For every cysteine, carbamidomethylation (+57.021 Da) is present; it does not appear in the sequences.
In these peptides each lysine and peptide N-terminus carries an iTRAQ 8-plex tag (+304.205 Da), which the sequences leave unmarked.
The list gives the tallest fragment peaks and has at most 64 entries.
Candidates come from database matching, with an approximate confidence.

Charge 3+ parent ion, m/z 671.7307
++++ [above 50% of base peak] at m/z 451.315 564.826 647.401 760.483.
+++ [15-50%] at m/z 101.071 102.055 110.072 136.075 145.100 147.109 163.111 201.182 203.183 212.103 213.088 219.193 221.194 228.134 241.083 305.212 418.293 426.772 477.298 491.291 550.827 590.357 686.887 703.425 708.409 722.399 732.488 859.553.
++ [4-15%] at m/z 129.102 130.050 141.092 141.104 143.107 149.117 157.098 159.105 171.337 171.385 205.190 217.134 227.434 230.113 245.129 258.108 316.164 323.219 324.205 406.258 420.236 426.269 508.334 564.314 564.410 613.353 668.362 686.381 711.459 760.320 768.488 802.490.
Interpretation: TALGIVQEEGFLK (confidence 99%)
Formula: C78[13C]14H153N21[15N]2O26 | Precursor mass error: -3.2 ppm | Cleavages seen: 8 of 12 | Protein match: Mitochondrial uncoupling protein 4 (SLC25A27, A0A8C2RIH2) | Location: 74-86
Marked peaks:
ion	m/z
y1	451.315
y3	711.459
y4	768.488
b1	406.258
b2	477.298
b4	647.401
b5	760.483
b6	859.553
a5	732.488
immonium Q	101.071
immonium E	102.055
intact tag	305.212

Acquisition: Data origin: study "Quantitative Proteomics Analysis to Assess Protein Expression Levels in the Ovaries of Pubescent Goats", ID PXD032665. The sample was prepared from Capra hircus. Sample conditions: strain: Anhui white goat; material: ovary; itraq mix: prepubertal and pubertal ovaries. Protease: trypsin. Instrument used: Q Exactive HF.